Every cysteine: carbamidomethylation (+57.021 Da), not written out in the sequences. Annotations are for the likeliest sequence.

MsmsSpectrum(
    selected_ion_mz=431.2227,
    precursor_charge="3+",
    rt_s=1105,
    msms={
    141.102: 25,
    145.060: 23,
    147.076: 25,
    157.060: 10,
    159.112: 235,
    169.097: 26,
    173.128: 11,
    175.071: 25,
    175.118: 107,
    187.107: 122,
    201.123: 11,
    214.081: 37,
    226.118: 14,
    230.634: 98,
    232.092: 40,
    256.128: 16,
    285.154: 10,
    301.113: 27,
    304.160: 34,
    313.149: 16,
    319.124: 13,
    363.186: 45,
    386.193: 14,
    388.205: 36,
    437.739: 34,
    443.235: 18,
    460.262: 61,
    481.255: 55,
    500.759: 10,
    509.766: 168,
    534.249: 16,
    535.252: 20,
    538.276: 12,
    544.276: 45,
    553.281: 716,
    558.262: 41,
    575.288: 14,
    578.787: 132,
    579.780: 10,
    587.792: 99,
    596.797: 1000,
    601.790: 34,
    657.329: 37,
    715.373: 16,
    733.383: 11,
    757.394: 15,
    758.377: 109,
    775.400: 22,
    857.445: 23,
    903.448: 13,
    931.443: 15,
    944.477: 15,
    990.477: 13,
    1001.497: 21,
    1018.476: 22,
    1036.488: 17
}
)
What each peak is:
- 145.060: int SG
- 147.076: int SS-CO
- 157.060: int SS-H2O
- 159.112: a2
- 169.097: b2-H2O
- 173.128: int VT-CO
- 175.071: int SS
- 175.118: y1
- 187.107: b2
- 201.123: int VT
- 214.081: int SSG-H2O
- 230.634: y3++
- 232.092: int SSG
- 256.128: b3-H2O
- 304.160: y2
- 313.149: b4-H2O
- 319.124: int SSGS
- 388.205: y6++
- 437.739: y7++
- 443.235: y3-NH3
- 460.262: y3
- 481.255: y8++
- 500.759: y9-H2O++
- 509.766: y9++
- 544.276: y10-H2O++
- 553.281: y10++
- 558.262: y4-NH3
- 575.288: y4
- 587.792: y11-H2O++
- 596.797: y11++
- 657.329: y5-NH3
- 757.394: y6-H2O
- 758.377: y6-NH3
- 775.400: y6
- 857.445: y7-NH3
- 944.477: y8-NH3
- 1001.497: y9-NH3
Candidate peptides:
1. VSSGSVTVDRER (99%)
Modifications: none
Molecular formula: C51H90N18O21
Precursor error: -5.0 ppm
Explained intensity: 88%
Backbone bonds with an ion: 10 of 11
Species: Nitrososphaera viennensis
Observed mass: 1290.646 Da
Order taken from the database: T7-V8

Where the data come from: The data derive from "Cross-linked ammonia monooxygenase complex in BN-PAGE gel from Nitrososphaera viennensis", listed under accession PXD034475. Organism(s): Nitrososphaera viennensis EN76. Recorded for this sample: strain: EN76; material: membrane protein complex (ammonia monooxygenase band); treatment: DSSO cross-linking; medium: freshwater medium with ammonium chloride and pyruvate, continuous culture; extract: DDM membrane extract, BN-PAGE band 7. The digest was prepared with trypsin. Instrument used: Q Exactive HF. Fragmentation used: HCD.